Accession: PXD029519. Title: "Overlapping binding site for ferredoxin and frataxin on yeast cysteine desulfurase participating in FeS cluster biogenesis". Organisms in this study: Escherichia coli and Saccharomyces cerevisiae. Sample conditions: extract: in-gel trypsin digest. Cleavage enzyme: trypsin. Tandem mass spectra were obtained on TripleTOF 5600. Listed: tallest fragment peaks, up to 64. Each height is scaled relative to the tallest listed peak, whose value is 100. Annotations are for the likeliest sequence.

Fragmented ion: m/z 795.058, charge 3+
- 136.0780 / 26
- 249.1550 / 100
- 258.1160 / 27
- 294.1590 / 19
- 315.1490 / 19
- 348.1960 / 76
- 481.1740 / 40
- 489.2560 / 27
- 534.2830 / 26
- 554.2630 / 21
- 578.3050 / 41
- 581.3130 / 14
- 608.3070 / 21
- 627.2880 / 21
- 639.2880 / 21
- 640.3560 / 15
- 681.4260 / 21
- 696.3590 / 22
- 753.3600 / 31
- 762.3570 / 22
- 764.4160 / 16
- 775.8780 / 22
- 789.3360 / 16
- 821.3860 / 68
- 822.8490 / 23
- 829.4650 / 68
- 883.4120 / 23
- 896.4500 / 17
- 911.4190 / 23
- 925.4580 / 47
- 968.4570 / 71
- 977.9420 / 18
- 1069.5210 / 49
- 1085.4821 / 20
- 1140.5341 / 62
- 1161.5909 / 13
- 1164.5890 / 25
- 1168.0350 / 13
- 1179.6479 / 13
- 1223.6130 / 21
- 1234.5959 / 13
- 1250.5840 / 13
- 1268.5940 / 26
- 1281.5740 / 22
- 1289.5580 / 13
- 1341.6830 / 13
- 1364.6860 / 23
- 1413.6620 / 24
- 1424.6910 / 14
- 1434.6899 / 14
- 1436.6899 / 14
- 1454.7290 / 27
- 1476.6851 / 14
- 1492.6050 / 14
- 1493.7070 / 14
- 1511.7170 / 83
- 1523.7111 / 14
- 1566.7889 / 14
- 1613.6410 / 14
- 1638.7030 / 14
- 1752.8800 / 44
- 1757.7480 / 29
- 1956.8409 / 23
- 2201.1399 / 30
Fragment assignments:
y8 821.3860
y9 +F 968.4570
y10 +T 1069.5210
y11 +A 1140.5341
y12 +Q 1268.5940
y14 +GW 1511.7170
y16 +LQ 1752.8800
y17 2+ +P 925.4580
b3 +YIA 348.1960
b4 +W 534.2830
y12-H2O 1250.5840
y13-H2O 1436.6899
y14-H2O 1493.7070
a2 249.1550
imm Y 136.0780
Rank 1: YIAWPLQGWQATFGGGDH(cam)PPK
Confidence: long shot
Could also be: YIAWPLQGWQATFGGGD(cam)HPPK [long shot]
Positional isomers that this scan does not fully resolve.
Observed mass: 2382.152 Da